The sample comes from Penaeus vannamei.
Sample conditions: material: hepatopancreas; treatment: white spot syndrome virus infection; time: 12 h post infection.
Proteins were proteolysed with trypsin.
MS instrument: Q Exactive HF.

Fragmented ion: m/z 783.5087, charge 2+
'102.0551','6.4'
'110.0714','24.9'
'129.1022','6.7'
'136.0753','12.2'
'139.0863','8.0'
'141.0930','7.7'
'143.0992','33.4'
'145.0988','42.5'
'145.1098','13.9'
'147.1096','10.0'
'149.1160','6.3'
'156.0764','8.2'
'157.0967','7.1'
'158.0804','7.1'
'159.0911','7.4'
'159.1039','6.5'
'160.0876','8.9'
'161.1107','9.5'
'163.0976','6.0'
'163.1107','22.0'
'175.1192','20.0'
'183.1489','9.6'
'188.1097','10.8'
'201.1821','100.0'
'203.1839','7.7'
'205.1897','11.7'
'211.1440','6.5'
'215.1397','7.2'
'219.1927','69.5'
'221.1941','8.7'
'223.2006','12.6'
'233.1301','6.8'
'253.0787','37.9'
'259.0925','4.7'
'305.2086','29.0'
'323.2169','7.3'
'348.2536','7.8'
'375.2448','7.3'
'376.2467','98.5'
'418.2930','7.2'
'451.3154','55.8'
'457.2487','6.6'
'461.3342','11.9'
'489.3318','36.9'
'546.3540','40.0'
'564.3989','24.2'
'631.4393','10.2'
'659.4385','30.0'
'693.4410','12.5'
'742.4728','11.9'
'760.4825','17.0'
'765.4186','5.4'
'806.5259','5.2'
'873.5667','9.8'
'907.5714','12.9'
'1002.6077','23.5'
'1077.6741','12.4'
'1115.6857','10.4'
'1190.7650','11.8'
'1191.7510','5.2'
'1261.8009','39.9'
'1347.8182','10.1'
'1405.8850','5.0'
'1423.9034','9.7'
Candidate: [iTRAQ8plex]-ALGITLELK[iTRAQ8plex] (99%)
Formula: C58[13C]14H128N16[15N]2O19; Theoretical neutral mass: 1565.0014 Da; Precursor error: +1.0 ppm; Backbone bonds with an ion: 8 of 8
Ions assigned: 451.3154: y1 | 564.3989: y2 | 693.4410: y3 | 806.5259: y4 | 907.5714: y5 | 1077.6741: y7 | 1190.7650: y8 | 376.2467: b1 | 489.3318: b2 | 546.3540: b3 | 659.4385: b4 | 760.4825: b5 | 873.5667: b6 | 1002.6077: b7 | 1115.6857: b8 | 742.4728: b5-H2O | 348.2536: a1 | 461.3342: a2 | 631.4393: a4 | 102.0551: Imm-E | 305.2086: tag ion